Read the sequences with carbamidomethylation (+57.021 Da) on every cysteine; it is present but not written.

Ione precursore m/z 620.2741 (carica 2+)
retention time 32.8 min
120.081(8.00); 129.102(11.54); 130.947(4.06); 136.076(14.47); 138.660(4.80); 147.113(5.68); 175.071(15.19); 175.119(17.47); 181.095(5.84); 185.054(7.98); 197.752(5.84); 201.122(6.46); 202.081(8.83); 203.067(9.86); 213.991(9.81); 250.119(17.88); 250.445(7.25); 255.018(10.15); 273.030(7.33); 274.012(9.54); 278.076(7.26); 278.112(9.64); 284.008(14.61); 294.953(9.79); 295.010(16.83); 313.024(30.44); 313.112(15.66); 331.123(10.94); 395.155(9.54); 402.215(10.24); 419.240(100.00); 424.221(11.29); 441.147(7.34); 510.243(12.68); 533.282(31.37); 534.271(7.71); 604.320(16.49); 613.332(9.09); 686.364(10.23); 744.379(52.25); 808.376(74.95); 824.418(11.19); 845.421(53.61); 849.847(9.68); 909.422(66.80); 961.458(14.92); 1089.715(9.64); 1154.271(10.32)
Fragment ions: 175.119 y1 +R; 419.240 y3 +PF; 533.282 y4 +N; 604.320 y5 +A; 808.376 y7 +GM(+15.99); 909.422 y8 +T; 203.067 b2 +DS; 331.123 b3 +Q; 402.215 y3-NH3; 744.379 y7-CH4SO; 845.421 y8-CH4SO; 510.243 y9-H2O^2; 185.054 b2-H2O; 313.112 b3-H2O; 175.071 a2; 120.081 F immonium
Peptide call: DSQTGM(+15.99)ANPFR
Est. probability: 0.99
Next best: none close
Formula: C50H78N16O19S
Monoisotopic mass: 1238.5350 Da
Precursor mass error: -1.1 ppm
Backbone bonds with an ion: 7 of 10
Protein: DET1 homolog (DET1, Q7L5Y6)
Order not shown by the fragments: D1-S2, G5-M6, P9-F10

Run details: The material is from Homo sapiens. Enzymatic digestion was performed using trypsin. Ions fragmented via HCD.